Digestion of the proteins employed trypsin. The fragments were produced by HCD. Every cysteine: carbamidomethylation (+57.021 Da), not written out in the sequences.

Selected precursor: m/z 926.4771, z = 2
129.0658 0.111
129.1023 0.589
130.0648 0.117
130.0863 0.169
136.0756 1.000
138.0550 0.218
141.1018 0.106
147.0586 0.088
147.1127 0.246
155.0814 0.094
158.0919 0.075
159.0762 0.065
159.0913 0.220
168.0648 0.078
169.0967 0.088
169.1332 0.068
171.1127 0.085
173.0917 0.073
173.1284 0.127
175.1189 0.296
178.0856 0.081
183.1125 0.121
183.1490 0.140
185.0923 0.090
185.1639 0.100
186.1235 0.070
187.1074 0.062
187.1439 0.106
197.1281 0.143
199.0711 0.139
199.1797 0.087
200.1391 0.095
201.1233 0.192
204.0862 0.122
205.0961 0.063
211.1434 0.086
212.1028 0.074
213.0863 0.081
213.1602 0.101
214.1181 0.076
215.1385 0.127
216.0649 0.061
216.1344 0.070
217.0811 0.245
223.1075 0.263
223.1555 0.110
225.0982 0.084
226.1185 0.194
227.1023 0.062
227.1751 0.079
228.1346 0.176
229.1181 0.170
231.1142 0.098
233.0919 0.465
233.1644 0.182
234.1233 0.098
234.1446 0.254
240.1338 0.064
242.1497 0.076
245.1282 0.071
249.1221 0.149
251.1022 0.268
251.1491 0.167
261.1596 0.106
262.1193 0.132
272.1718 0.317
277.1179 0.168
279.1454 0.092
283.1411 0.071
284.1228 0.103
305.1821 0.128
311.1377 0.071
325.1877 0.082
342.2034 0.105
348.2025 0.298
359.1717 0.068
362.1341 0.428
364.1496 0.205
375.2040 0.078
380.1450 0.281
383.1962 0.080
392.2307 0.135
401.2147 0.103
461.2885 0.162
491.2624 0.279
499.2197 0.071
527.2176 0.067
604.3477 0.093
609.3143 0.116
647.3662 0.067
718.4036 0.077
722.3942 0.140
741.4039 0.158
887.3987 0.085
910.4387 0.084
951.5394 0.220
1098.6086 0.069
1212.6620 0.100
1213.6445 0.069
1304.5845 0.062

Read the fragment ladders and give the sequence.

With a charge of 2+, the precursor at m/z 926.4771 amounts to 1850.940 Da as a neutral molecule.

y ladder, starting at 19.018 for water plus a proton, read from the C-terminus:
y1 147.1127: +128.0949 = K
y2 234.1446: +87.0319 = S
y3 305.1821: +71.0375 = A
y4 491.2624: +186.0803 = W
y5 604.3477: +113.0853 = L/I
y6 741.4039: +137.0562 = H
y8 951.5394: +210.1355 = perhaps L/I + P (order unknown)
y9 1098.6086: +147.0692 = F
y10 1212.6620: +114.0534 = N
MH+ exceeds the last y ion by 639.28, corresponding to residues left unassigned

With a proton (1.007) as the starting point, the b ladder from the N-terminus reads:
b2 251.1022: +250.0949 = perhaps S + Y (order unknown)
b3 380.1450: +129.0428 = E
b4 527.2176: +147.0726 = F

From b 527.2176, y 1212.6620 and the neutral mass: 113.07 = L/I

That gives {250.0949}EFLNF{210.1355}HLWASK; these steps do not settle the rest. Any L could be I.

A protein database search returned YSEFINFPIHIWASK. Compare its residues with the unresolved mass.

The gap of 250.0949 is YS, calculated 250.095.
The gap of 210.1355 is PI, calculated 210.137.
Its calculated mass is 1850.936 Da, and the precursor gives 1850.940.

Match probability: 99%
Peak identities: 147.1127 -> y1 | 234.1446 -> y2 | 305.1821 -> y3 | 491.2624 -> y4 | 604.3477 -> y5 | 741.4039 -> y6 | 951.5394 -> y8 | 1098.6086 -> y9 | 1212.6620 -> y10 | 251.1022 -> b2 | 380.1450 -> b3 | 527.2176 -> b4 | 129.1023 -> y1-H2O | 130.0863 -> y1-NH3 | 216.1344 -> y2-H2O | 233.0919 -> b2-H2O | 362.1341 -> b3-H2O | 223.1075 -> a2 | 499.2197 -> a4 | 348.2025 -> int. PIH | 359.1717 -> int. NFP | 364.1496 -> int. SEF | 375.2040 -> int. FIN | 461.2885 -> int. PIHI | 647.3662 -> int. PIHIW | 718.4036 -> int. PIHIWA | 136.0756 -> Imm-Y | 159.0913 -> Imm-W